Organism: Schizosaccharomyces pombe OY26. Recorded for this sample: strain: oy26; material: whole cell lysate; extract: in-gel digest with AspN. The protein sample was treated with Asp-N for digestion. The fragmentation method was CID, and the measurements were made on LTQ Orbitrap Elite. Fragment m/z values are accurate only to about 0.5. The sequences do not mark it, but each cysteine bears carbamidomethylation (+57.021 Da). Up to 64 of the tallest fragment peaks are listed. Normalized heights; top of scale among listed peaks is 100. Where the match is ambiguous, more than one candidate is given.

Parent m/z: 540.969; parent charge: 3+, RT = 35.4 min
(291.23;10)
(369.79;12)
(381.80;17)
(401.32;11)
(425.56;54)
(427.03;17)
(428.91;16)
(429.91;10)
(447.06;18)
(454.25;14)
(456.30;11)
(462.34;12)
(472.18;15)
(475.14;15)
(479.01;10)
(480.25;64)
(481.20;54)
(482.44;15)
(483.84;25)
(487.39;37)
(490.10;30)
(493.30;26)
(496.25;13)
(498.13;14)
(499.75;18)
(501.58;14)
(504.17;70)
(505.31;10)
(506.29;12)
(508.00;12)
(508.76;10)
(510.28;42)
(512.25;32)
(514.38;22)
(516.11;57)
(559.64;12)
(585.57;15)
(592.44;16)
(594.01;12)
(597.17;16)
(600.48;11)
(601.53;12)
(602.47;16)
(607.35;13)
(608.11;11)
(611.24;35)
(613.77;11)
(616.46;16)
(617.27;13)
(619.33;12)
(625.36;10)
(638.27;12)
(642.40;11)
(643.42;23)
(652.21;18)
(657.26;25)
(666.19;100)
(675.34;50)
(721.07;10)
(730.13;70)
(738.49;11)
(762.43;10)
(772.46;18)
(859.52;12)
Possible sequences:
1) SGKKIEESPKFVKSG, probability 0.99
Theoretical neutral mass: 1619.8883 Da
Matched intensity: 41%
Cleavages seen: 12 of 14
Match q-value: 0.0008
Cleavage: one end was not made by the enzyme
Residues the ladder does not order: G2-K3, K10-F11
Explained peaks:
y3+	291.23
y7++	381.80
b4+	401.32
y8++	425.56
b9++	479.01
y9++	490.10
y14+++	512.25
b5+	514.38
b14+++	516.11
y11++	611.24
b11++	616.46
b6-H2O+	625.36
b6+	643.42
b12++	666.19
y12++	675.34
b13++	730.13
y7+	762.43
b7+	772.46
b8+	859.52